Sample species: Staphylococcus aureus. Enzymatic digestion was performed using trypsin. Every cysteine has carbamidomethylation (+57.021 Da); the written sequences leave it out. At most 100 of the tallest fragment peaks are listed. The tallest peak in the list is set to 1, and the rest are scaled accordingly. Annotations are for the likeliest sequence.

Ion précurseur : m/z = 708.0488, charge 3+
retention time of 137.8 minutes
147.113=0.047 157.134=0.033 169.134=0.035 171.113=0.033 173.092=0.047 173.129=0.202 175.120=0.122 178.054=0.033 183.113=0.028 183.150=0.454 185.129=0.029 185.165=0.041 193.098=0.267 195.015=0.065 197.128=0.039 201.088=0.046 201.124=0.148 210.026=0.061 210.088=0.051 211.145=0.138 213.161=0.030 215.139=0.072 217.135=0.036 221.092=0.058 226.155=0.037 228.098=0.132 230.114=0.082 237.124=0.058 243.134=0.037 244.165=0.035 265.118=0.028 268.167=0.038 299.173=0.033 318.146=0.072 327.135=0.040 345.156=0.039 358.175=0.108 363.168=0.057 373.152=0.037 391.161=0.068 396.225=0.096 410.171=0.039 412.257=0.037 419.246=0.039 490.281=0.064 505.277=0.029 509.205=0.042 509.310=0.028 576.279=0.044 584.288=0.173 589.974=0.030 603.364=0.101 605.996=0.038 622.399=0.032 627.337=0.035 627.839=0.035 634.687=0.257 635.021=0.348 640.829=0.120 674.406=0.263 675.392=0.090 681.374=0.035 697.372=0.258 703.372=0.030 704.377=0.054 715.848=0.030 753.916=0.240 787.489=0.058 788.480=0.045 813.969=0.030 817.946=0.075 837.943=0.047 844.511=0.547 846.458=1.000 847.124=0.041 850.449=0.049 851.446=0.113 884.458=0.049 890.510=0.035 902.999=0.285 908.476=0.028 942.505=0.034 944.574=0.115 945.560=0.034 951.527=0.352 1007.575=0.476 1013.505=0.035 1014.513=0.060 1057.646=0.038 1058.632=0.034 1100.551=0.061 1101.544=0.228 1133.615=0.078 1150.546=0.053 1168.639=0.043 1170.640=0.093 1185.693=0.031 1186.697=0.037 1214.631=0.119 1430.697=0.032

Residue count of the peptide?
19 amino acid residues.

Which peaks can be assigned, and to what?
175.120 -> y1 +R | 419.246 -> y3 +ML | 1013.505 -> y8 | 584.288 -> y10²⁺ +PG | 640.829 -> y11²⁺ +I | 697.372 -> y12²⁺ +L | 753.916 -> y13²⁺ +I | 817.946 -> y14²⁺ +Q | 846.458 -> y15²⁺ +G | 902.999 -> y16²⁺ +I | 951.527 -> y17²⁺ +P | 634.687 -> y17³⁺ | 221.092 -> b2 +GY | 318.146 -> b3 +P | 1150.546 -> y10-NH3 | 837.943 -> y15-NH3²⁺ | 193.098 -> a2 | 268.167 -> internal-PIG | 299.173 -> internal-IGQ | 396.225 -> internal-PIGQ | 412.257 -> internal-IGQI | 509.310 -> internal-PIGQI | 635.021 -> y17³⁺ 13C

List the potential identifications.
GYPIGQILIPGRDEGHMLR (confidence 99%)